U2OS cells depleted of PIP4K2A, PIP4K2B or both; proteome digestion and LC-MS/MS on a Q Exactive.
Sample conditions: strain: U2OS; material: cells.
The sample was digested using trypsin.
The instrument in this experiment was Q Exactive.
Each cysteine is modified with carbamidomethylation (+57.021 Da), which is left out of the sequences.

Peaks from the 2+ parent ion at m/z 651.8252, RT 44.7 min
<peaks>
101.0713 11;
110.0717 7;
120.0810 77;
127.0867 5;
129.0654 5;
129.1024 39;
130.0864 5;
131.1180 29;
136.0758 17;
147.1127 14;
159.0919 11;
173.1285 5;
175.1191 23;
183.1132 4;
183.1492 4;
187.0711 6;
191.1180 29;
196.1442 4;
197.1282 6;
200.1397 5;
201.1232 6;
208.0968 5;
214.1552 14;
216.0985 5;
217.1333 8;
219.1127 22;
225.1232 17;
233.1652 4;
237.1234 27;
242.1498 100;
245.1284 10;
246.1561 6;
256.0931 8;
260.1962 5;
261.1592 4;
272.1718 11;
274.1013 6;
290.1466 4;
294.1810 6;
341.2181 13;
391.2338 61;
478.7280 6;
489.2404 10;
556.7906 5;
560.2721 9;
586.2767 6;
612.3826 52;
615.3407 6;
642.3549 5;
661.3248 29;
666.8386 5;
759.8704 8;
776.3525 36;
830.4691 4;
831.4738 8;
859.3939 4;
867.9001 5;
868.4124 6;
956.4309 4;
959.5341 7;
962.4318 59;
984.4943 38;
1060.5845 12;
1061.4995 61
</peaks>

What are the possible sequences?
LQVWDTAGQER
Confidence: almost certain
Close rivals: -

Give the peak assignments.
101.0713 [imm(Q)], 159.0919 [imm(W)], 175.1191 [y1], 214.1552 [a2], 225.1232 [b2-NH3], 242.1498 [b2], 341.2181 [b3], 489.2404 [y4], 586.2767 [y10-H2O^2], 661.3248 [y6], 776.3525 [y7], 962.4318 [y8], 1061.4995 [y9]